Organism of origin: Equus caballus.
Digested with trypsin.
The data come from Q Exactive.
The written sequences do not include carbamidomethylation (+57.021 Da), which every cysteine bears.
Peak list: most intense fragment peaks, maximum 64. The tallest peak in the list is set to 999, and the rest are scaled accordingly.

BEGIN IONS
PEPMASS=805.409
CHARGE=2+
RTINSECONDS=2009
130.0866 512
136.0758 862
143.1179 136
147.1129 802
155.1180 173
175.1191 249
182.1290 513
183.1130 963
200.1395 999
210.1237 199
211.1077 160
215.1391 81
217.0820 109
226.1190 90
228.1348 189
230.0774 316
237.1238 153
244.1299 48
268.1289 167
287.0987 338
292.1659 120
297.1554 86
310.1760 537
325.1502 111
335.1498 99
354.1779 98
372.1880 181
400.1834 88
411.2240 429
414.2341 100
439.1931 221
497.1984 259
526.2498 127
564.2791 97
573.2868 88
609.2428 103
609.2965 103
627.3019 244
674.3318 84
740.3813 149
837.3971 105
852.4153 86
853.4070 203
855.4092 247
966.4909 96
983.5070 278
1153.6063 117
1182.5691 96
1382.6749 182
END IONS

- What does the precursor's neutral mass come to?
  The expression (m/z − 1.00728) × 2 evaluates to 1608.803 Da.

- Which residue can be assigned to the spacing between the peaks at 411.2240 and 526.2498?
  They sit 115.0258 apart, and that matches aspartate (D) (residue mass 115.0269).

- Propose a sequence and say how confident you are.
  QVGGDGIKDITDTYK (secure)

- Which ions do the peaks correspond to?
  130.0866,y(1)-NH3
136.0758,immonium Y
147.1129,y(1)
200.1395,a(2)
210.1237,b(2)-H2O
211.1077,b(2)-NH3
215.1391,int. IT
217.0820,int. TD
228.1348,b(2)
230.0774,int. GGD
244.1299,int. KD
268.1289,b(3)-NH3
287.0987,int. GGDG
292.1659,y(2)-H2O
310.1760,y(2)
325.1502,b(4)-NH3
411.2240,y(3)
414.2341,int. DGIK
439.1931,b(5)-H2O
497.1984,b(6)-NH3
526.2498,y(4)
609.2965,b(7)-H2O
627.3019,b(7)
740.3813,y(6)
837.3971,y(7)-H2O
852.4153,b(9)-H2O
853.4070,b(9)-NH3
855.4092,y(7)
966.4909,b(10)-NH3
983.5070,b(10)
1153.6063,y(10)
1182.5691,b(12)-NH3
1382.6749,y(13)

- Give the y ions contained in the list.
  y1, y2, y3, y4, y6, y7, y10 and y13.

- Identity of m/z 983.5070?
  What appears at m/z 983.5070 is b(10), namely the first 10 residues (QVGGDGIKDI), charge 1+.

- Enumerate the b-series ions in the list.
  b2, b7 and b10.